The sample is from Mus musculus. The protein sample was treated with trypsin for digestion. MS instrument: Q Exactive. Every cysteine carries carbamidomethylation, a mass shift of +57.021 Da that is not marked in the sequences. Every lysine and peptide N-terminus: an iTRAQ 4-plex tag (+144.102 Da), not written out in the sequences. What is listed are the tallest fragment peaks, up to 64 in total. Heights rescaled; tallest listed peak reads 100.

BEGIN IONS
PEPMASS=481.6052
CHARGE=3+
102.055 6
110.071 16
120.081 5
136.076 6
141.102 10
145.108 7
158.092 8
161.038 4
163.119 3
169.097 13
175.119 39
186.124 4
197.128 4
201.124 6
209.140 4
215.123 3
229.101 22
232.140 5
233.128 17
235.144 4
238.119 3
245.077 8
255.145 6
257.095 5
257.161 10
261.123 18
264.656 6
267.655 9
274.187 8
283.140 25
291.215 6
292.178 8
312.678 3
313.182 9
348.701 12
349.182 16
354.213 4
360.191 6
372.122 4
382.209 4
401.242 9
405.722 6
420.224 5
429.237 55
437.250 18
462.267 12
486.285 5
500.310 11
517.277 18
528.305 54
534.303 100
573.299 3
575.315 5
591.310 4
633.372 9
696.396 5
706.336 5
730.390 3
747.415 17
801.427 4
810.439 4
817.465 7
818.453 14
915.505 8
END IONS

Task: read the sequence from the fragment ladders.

With m/z 481.6052 and charge 3+, the precursor has a neutral mass of 1441.794 Da.

y-ion ladder, read starting at the C-terminus, from H2O plus a proton (19.018):
y1 175.119: +156.101 = R
y2 274.187: +99.068 = V
y3 437.250: +163.063 = Y
y4 534.303: +97.053 = P
y5 633.372: +99.069 = V
y6 747.415: +114.043 = N
y7 818.453: +71.038 = A
y8 915.505: +97.052 = P
Final y -> MH+: 527.30 = an open gap

With a proton (1.007) as the starting point, the b ladder from the N-terminus reads:
b1 292.178: +291.171 = F with the terminal +144.10
b2 429.237: +137.059 = H
b3 528.305: +99.068 = V
b5 696.396: +168.091 = a mass that would fit A + P
b6 810.439: +114.043 = N

The peptide in the match is FHVPANVPYVR, at 1441.795 Da by calculation.

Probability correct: 0.99
Interpreted peaks: 110.071 immonium H, 120.081 immonium F, 136.076 immonium Y, 141.102 internal-PA-CO, 145.108 cleaved tag, 158.092 y1-NH3, 169.097 internal-PA, 175.119 y1, 197.128 internal-VP, 215.123 b2 2+, 233.128 internal-PY-CO, 257.161 y2-NH3, 261.123 internal-PY, 264.656 b3 2+, 267.655 y4 2+, 274.187 y2, 283.140 internal-PAN, 292.178 b1, 313.182 b4 2+, 348.701 b5 2+, 360.191 internal-VPY, 382.209 internal-VPAN, 401.242 a2, 405.722 b6 2+, 420.224 y3-NH3, 429.237 b2, 437.250 y3, 500.310 a3, 517.277 y4-NH3, 528.305 b3, 534.303 y4, 633.372 y5, 696.396 b5, 730.390 y6-NH3, 747.415 y6, 801.427 y7-NH3, 810.439 b6, 818.453 y7, 915.505 y8